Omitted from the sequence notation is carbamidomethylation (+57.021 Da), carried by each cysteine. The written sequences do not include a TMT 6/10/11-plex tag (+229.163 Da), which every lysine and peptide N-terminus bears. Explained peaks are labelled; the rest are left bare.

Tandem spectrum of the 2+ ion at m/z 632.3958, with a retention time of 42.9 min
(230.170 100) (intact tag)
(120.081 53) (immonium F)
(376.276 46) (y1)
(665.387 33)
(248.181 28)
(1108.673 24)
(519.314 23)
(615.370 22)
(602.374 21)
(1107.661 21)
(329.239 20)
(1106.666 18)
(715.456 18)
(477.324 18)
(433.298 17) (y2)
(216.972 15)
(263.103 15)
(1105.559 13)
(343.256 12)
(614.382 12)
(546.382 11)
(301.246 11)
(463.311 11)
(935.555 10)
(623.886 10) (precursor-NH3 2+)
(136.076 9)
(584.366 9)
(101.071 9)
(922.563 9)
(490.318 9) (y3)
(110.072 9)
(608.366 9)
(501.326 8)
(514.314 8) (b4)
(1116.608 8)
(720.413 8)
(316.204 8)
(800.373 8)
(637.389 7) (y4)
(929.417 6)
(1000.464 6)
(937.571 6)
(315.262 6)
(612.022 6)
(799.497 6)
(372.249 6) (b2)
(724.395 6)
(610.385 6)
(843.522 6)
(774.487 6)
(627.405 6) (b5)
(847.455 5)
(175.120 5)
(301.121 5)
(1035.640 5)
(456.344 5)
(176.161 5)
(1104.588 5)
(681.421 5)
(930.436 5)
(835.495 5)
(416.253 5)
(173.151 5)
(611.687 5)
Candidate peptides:
- AAAALFGGK	secure
Molecular formula: C53[13C]8H100N12[15N]2O14
Calculated monoisotopic mass: 1262.7753 Da
Protein's organism: Rattus norvegicus
Precursor neutral mass: 1262.777 Da
Residues whose order the peaks leave open: A1-A2

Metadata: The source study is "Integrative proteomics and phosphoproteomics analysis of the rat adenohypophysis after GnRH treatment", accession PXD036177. Organism: Rattus norvegicus. Conditions of this sample: material: adenohypophysis; multiplexed conditions: negative control and GnRH (gonadorelin) treated. The proteins had been digested by trypsin. For these measurements the instrument was Q Exactive HF and fragmentation was done by HCD.